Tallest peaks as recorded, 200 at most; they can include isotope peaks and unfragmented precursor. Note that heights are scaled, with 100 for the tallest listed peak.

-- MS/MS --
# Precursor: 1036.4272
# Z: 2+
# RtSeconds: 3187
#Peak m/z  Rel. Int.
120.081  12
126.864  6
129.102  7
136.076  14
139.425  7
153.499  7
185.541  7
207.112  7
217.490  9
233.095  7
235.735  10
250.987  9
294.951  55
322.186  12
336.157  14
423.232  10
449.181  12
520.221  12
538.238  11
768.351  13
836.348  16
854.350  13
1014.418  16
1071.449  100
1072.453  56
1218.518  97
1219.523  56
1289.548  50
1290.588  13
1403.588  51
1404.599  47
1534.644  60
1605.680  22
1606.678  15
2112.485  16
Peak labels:
322.186  y(2)
768.351  y(6)
1014.418  y(8)
1071.449  y(9)
1218.518  y(10)
1289.548  y(11)
1403.588  y(12)
1534.644  y(13)
1605.680  y(14)
336.157  b(3)
538.238  b(5)
854.350  b(8)
449.181  b(4)-H2O
520.221  b(5)-H2O
836.348  b(8)-H2O
207.112  a(2)
233.095  internal TM
120.081  imm F
1072.453  y(9) M+1
1219.523  y(10) M+1
1404.599  y(12) M+1
1606.678  y(14) M+1
Sequence: SFTMAMNAFGDMTSEEFR
Reliability: 99%
Mods: none; Elemental formula: C88H130N22O30S3; Precursor mass error: -4.2 ppm; Matched intensity: 81%; From protein: Procathepsin L (CTSL, P07711); Organism: Homo sapiens; Measured neutral mass: 2070.840 Da; Order not fixed by the main ion series: S1-T3, D11-M12, T13-E16, F17-R18

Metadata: The biological material was derived from Homo sapiens. Fragmentation = HCD.